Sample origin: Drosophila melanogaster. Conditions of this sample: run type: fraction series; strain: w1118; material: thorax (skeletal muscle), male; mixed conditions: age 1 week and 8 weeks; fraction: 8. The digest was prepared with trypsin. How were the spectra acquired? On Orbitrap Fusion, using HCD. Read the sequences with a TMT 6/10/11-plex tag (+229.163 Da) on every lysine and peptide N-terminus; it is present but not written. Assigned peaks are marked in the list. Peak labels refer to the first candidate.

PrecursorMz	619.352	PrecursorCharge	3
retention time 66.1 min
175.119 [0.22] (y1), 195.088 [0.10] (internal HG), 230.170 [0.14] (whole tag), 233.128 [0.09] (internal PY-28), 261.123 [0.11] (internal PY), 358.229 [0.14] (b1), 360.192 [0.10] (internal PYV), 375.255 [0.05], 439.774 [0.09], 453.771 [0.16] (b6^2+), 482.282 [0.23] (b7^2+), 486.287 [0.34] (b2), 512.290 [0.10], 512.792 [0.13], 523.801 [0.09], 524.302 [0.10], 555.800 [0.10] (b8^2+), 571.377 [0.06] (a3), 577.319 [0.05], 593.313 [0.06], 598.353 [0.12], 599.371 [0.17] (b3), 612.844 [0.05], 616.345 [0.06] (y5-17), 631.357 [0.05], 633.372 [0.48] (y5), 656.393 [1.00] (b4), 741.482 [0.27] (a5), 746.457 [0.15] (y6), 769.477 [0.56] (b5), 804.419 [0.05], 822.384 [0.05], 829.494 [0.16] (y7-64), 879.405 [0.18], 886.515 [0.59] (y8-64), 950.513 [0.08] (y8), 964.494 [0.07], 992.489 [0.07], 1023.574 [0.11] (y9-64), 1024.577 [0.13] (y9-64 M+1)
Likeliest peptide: QQLGIHGM(ox)LPYVVR
Assignment confidence: 0.99
Formula: C81[13C]4H139N22[15N]O21S | Intensity explained: 81% | Observed mass: 1855.034 Da | Order taken from the database: P10-V13